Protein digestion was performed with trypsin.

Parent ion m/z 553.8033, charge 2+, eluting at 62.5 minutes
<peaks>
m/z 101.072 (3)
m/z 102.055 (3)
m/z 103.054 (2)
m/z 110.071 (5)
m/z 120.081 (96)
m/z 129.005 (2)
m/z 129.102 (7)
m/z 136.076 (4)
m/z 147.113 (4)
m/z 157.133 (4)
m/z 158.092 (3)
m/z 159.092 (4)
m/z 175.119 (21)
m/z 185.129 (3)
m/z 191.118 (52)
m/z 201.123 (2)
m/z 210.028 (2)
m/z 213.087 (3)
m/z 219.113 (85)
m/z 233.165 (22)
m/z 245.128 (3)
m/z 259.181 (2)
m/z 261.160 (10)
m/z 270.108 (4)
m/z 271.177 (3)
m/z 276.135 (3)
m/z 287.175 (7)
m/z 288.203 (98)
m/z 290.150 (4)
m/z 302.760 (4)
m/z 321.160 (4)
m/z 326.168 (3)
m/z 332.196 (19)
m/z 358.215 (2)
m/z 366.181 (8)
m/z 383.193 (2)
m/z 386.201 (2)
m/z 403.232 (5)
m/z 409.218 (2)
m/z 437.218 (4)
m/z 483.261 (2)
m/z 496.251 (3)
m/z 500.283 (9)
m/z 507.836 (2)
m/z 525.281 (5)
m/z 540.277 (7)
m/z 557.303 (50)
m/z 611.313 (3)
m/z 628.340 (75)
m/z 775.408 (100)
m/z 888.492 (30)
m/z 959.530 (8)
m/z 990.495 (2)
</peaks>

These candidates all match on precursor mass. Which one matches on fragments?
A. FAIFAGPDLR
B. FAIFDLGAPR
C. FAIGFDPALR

The answer is FAIFAGPDLR, option A. A count of matched b and y ions gives 11 for A, 7 for B and 7 for C.

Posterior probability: 99%
Ion assignments: 120.08 = imm. F | 157.13 = internal AI-CO | 158.09 = y1-NH3+ | 175.12 = y1+ | 185.13 = internal AI | 191.12 = a2+ | 213.09 = internal PD | 219.11 = b2+ | 233.17 = internal IF-CO | 261.16 = internal IF | 270.11 = internal GPD | 271.18 = y2-NH3+ | 276.14 = internal FAG | 288.20 = y2+ | 326.17 = internal PDL | 332.20 = b3+ | 383.19 = internal GPDL | 386.20 = y3-NH3+ | 403.23 = y3+ | 500.28 = y4+ | 540.28 = y5-NH3+ | 557.30 = y5+ | 611.31 = y6-NH3+ | 628.34 = y6+ | 775.41 = y7+ | 888.49 = y8+ | 959.53 = y9+